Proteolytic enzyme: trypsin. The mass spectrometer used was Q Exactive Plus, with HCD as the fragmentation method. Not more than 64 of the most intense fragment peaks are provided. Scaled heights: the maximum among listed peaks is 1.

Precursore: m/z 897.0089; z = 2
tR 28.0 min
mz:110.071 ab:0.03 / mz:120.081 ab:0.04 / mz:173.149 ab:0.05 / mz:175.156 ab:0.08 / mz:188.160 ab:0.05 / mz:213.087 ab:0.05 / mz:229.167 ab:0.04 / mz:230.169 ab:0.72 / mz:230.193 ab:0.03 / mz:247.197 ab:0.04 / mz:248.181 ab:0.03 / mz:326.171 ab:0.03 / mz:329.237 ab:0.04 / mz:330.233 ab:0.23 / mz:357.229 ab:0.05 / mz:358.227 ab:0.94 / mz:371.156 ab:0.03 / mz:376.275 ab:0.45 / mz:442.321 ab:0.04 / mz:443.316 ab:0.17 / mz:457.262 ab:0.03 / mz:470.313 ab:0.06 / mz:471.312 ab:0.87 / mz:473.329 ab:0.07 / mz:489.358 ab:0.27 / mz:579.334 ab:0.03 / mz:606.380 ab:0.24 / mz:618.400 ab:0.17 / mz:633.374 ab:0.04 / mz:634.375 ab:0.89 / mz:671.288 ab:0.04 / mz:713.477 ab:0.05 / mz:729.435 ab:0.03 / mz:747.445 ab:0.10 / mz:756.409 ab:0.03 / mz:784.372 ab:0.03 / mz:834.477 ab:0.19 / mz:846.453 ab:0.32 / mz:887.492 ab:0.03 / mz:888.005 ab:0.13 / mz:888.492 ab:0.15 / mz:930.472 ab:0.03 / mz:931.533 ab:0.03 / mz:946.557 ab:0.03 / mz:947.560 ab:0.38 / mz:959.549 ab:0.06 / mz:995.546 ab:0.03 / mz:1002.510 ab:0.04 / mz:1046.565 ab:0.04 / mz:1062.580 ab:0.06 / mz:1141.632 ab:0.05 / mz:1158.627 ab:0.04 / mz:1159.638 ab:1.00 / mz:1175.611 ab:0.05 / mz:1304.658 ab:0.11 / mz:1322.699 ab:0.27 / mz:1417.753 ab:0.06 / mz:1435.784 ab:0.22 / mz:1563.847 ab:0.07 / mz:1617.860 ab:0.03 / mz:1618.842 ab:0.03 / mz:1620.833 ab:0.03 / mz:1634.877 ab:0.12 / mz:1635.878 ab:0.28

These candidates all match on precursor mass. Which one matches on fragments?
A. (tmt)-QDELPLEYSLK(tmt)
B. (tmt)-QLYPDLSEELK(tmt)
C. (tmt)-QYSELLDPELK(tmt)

(tmt)-QLYPDLSEELK(tmt), labeled B. The number of matched b and y ions is 6 for A, 17 for B and 8 for C.

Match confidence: 99%
Peak annotations: 213.087 (int. PD); 230.169 (tag ion); 326.171 (int. PDL); 330.233 (a1); 358.227 (b1); 376.275 (y1); 443.316 (a2); 471.312 (b2); 489.358 (y2); 606.380 (a3); 618.400 (y3); 634.375 (b3); 671.288 (int. PDLSEE); 729.435 (y4-H2O); 747.445 (y4); 834.477 (y5); 846.453 (b5); 888.005 (precursor-H2O^2); 888.492 (precursor-NH3^2); 947.560 (y6); 1046.565 (b7); 1062.580 (y7); 1141.632 (y8-H2O); 1159.638 (y8); 1175.611 (b8); 1304.658 (b9); 1322.699 (y9); 1435.784 (y10)